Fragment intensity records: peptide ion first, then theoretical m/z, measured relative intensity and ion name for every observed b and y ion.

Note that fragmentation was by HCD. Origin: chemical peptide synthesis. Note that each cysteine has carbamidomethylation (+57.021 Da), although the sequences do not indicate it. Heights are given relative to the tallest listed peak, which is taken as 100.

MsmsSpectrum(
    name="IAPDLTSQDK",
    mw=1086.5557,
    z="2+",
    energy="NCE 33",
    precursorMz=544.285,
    peaks=[(147.113,11.16,"y1"),(185.128,17.19,"b2"),(262.140,8.03,"y2"),(390.198,4.19,"y3"),(397.208,1.95,"b4"),(452.225,100.00,"y8^2"),(477.230,23.38,"y4"),(487.743,5.81,"y9^2"),(578.278,35.74,"y5"),(691.362,47.80,"y6"),(806.389,66.94,"y7"),(903.442,57.62,"y8"),(974.479,8.49,"y9")]
)

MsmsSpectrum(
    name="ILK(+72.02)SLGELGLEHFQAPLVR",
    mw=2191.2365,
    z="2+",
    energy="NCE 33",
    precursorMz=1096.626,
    peaks=[(175.119,44.51,"y1"),(227.175,26.46,"b2"),(274.187,9.09,"y2"),(427.292,73.19,"b3"),(484.324,73.88,"y4"),(514.324,28.32,"b4"),(555.361,46.46,"y5"),(613.356,7.12,"b11^2"),(683.420,44.48,"y6"),(684.429,25.37,"b6"),(690.393,10.22,"y12^2"),(754.915,5.46,"y13^2"),(755.419,7.13,"b13^2"),(813.472,13.45,"b7"),(830.488,55.22,"y7"),(839.967,5.02,"y15^2"),(883.483,7.14,"y16^2"),(967.547,83.59,"y8"),(983.541,6.65,"y17^2"),(1096.590,51.17,"y9"),(1209.674,22.67,"y10"),(1266.695,100.00,"y11"),(1362.763,8.17,"b12"),(1379.779,46.73,"y12"),(1508.822,12.85,"y13"),(1509.831,45.29,"b13"),(1565.844,46.66,"y14"),(1678.927,13.13,"y15"),(1765.960,20.98,"y16")]
)

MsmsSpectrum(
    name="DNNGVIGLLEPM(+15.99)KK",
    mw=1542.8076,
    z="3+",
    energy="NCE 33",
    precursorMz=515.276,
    peaks=[(147.113,100.00,"y1"),(230.077,27.69,"b2"),(275.208,6.68,"y2"),(381.215,4.73,"y6^2"),(401.142,5.89,"b4"),(437.757,6.11,"y7^2"),(466.268,21.29,"y8^2"),(519.296,73.73,"y4"),(522.810,20.80,"y9^2"),(613.294,19.49,"b6"),(648.339,19.74,"y5"),(761.423,31.91,"y6"),(931.528,22.75,"y8"),(1044.612,9.53,"y9")]
)

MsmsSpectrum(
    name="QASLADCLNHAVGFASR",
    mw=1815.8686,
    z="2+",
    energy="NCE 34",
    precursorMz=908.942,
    peaks=[(175.119,35.99,"y1"),(200.103,44.68,"b2"),(262.151,17.02,"y2"),(287.135,28.05,"b3"),(333.188,23.17,"y3"),(400.219,6.51,"b4"),(422.725,5.61,"y8^2"),(471.256,3.60,"b5"),(479.746,3.76,"y9^2"),(480.257,16.80,"y4"),(536.288,1.93,"y10^2"),(537.278,97.31,"y5"),(586.283,9.39,"b6"),(616.304,25.98,"y11^2"),(636.346,62.94,"y6"),(673.817,13.72,"y12^2"),(707.383,100.00,"y7"),(709.336,21.00,"y13^2"),(765.878,13.75,"y14^2"),(809.394,24.54,"y15^2"),(844.442,74.85,"y8"),(844.912,7.54,"y16^2"),(958.485,77.20,"y9"),(973.441,2.43,"b9"),(1071.569,43.19,"y10"),(1110.500,7.21,"b10"),(1181.537,10.03,"b11"),(1231.600,75.20,"y11"),(1280.605,5.81,"b12"),(1346.627,90.67,"y12"),(1417.664,86.77,"y13"),(1530.748,20.03,"y14"),(1555.732,2.06,"b15"),(1617.780,27.81,"y15"),(1688.817,3.66,"y16")]
)

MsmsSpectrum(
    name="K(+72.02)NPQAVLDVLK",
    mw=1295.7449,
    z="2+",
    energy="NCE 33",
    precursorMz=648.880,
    peaks=[(147.113,28.08,"y1"),(260.197,18.19,"y2"),(306.161,1.08,"b5^2"),(315.166,55.71,"b2"),(359.265,9.14,"y3"),(412.219,3.26,"b3"),(474.292,10.88,"y4"),(491.800,37.55,"y9^2"),(587.376,17.26,"y5"),(611.315,1.33,"b5"),(686.445,12.45,"y6"),(710.383,2.24,"b6"),(757.482,29.96,"y7"),(885.540,9.69,"y8"),(982.593,100.00,"y9"),(1096.636,5.69,"y10")]
)

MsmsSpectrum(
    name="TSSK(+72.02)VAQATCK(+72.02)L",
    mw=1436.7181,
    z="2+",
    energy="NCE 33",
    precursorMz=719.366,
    peaks=[(132.102,8.47,"y1"),(189.087,13.83,"b2"),(332.218,100.00,"y2"),(476.235,31.20,"b4"),(481.752,8.65,"y8^2"),(575.304,33.45,"b5"),(646.341,20.74,"b6"),(664.333,8.95,"y5"),(845.436,20.62,"b8")]
)

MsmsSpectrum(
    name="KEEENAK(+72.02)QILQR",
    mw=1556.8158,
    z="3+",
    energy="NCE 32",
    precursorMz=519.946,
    peaks=[(175.119,14.69,"y1"),(208.634,5.22,"y3^2"),(258.145,100.00,"b2"),(303.178,8.52,"y2"),(329.206,1.09,"y5^2"),(416.262,26.27,"y3"),(429.264,2.71,"y6^2"),(515.246,1.04,"b8^2"),(529.346,30.74,"y4"),(630.273,3.18,"b5"),(657.404,38.62,"y5"),(701.310,12.03,"b6"),(857.520,3.54,"y6"),(901.426,6.72,"b7"),(1029.485,10.69,"b8")]
)

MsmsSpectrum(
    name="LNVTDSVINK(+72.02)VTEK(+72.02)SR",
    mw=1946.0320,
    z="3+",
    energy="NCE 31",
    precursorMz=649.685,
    peaks=[(175.119,28.47,"y1"),(228.134,60.64,"b2"),(296.158,0.31,"y4^2"),(327.203,9.62,"b3"),(346.682,2.06,"y5^2"),(428.250,8.76,"b4"),(462.267,17.30,"y3"),(496.275,3.28,"y7^2"),(553.296,6.20,"y8^2"),(591.310,24.07,"y4"),(630.309,9.63,"b6"),(692.357,100.00,"y5"),(729.378,15.22,"b7"),(760.402,0.65,"y12^2"),(791.426,48.80,"y6"),(810.926,0.83,"y13^2"),(842.462,4.42,"b8"),(843.451,2.64,"b14^2"),(886.967,0.32,"b15^2"),(956.505,4.79,"b9"),(991.542,7.87,"y7"),(1105.585,13.79,"y8"),(1156.621,4.27,"b10"),(1218.669,5.82,"y9"),(1620.844,0.40,"y13")]
)